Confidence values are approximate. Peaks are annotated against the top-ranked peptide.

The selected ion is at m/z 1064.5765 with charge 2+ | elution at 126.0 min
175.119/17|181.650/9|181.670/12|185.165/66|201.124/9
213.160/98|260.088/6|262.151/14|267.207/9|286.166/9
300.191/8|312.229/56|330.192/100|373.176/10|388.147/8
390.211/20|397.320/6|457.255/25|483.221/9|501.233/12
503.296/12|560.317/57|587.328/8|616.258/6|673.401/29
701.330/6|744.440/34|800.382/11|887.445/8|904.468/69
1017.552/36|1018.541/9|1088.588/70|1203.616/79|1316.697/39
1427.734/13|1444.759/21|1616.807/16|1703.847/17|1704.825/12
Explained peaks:
175.119: y1
185.165: a2
201.124: internal LS
213.160: b2
260.088: internal SGD
262.151: y2
300.191: internal VLS
312.229: b3
388.147: internal SGDQ
390.211: y3
503.296: y4
560.317: y5
673.401: y6
744.440: y7
887.445: y8-NH3
904.468: y8
1017.552: y9
1088.588: y10
1203.616: y11
1316.697: y12
1427.734: y13-NH3
1444.759: y13
1616.807: y15
1703.847: y16
Possible identities:
1. IVVLSGDQLDALC(+57.02)ALGLQSR, probability 99%
Molecular formula: C91H158N26O30S
Mass error: +1.2 ppm
Matched intensity: 76%
Bond coverage: 17 of 19
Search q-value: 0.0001
Protein match: Probable FEIII-dicitrate-binding periplasmic lipoprotein FecB (fecB, O53291)
Neutral mass: 2127.138 Da
Order taken from the database: I1-V2, G6-D7

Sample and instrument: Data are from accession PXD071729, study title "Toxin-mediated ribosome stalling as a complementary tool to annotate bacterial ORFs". Organism: Mycobacterium tuberculosis H37Rv. Digestion protease: trypsin. Which instrument? Orbitrap Eclipse.